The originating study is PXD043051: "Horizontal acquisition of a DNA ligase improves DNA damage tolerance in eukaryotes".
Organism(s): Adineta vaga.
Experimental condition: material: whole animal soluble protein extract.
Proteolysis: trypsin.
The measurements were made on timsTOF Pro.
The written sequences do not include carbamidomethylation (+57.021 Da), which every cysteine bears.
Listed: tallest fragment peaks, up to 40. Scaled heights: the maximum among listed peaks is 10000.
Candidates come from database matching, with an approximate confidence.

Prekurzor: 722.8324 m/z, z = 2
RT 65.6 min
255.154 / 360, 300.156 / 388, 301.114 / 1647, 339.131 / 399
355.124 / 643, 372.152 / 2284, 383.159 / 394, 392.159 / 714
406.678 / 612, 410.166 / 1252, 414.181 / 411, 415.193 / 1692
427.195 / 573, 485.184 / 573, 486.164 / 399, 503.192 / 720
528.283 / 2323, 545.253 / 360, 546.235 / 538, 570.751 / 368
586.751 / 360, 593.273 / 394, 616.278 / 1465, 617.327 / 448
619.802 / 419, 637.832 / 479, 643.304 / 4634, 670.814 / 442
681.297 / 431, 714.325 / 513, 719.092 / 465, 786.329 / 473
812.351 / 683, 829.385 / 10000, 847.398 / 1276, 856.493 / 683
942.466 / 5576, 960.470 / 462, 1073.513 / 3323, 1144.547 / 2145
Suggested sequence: DGQAMLWDLND(-18.01)GK
Estimated confidence: 0.85
Also possible: none
Mods: dehydration on D11
Monoisotopic mass: 1443.6453 Da
Bonds covered: 7 of 12
Assignments: 301.114 is b3, 355.124 is b4-17, 372.152 is b4, 406.678 is y7-17^2, 415.193 is y4, 485.184 is b5-18, 486.164 is b5-17, 503.192 is b5, 528.283 is y5, 546.235 is int(MLWD), 616.278 is b6, 643.304 is y6, 714.325 is parent-17^2, 812.351 is y7-17, 829.385 is y7, 942.466 is y8, 1073.513 is y9, 1144.547 is y10